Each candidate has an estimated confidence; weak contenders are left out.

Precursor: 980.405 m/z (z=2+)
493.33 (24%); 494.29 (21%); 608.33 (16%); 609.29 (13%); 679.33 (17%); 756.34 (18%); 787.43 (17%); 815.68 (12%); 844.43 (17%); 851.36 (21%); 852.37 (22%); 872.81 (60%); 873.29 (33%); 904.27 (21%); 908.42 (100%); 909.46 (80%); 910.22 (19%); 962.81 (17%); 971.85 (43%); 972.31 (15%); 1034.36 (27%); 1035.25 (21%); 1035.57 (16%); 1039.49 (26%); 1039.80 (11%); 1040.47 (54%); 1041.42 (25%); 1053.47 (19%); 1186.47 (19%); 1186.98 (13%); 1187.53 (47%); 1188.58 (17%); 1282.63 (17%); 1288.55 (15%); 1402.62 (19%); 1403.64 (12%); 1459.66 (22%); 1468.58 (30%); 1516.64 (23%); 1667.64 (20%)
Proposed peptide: SEGGGGGGGGTFMGGDADAQFK (confidence 0.90)
Modified residues: none
Molecular formula: C80H118N24O32S
Monoisotopic mass: 1958.8065 Da
Intensity explained: 35%
From protein: S1 motif domain-containing protein (AB1Y20_008465, A0AB34IUL3)
Species: Prymnesium parvum
Order not fixed by the main ion series: S1-E2, G5-T11, G15-D16, A19-K22
Fragment assignments:
493.33 (24%) y4; 494.29 (21%) unknown; 608.33 (16%) y5; 609.29 (13%) unknown; 679.33 (17%) y6; 756.34 (18%) b11-H2O; 787.43 (17%) unknown; 815.68 (12%) y18++; 844.43 (17%) unknown; 851.36 (21%) y8; 852.37 (22%) unknown; 872.81 (60%) y20++; 873.29 (33%) unknown; 904.27 (21%) unknown; 908.42 (100%) y9; 909.46 (80%) unknown; 910.22 (19%) unknown; 962.81 (17%) unknown; 971.85 (43%) unknown; 972.31 (15%) unknown; 1034.36 (27%) b13-H2O; 1035.25 (21%) b13-H2O iso1; 1035.57 (16%) unknown; 1039.49 (26%) y10; 1039.80 (11%) unknown; 1040.47 (54%) unknown; 1041.42 (25%) unknown; 1053.47 (19%) unknown; 1186.47 (19%) y11; 1186.98 (13%) unknown; 1187.53 (47%) unknown; 1188.58 (17%) unknown; 1282.63 (17%) unknown; 1288.55 (15%) unknown; 1402.62 (19%) unknown; 1403.64 (12%) unknown; 1459.66 (22%) unknown; 1468.58 (30%) unknown; 1516.64 (23%) unknown; 1667.64 (20%) unknown

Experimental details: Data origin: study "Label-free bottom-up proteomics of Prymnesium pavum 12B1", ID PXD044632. Sample source (organism): Prymnesium parvum. Sample details: strain: 12B1; material: lyophilized cell pellet; extract: tryptic peptides (urea/SDS lysate). enzyme=trypsin. Acquisition: CID on Orbitrap Fusion. Fragment m/z values are accurate only to about 0.5.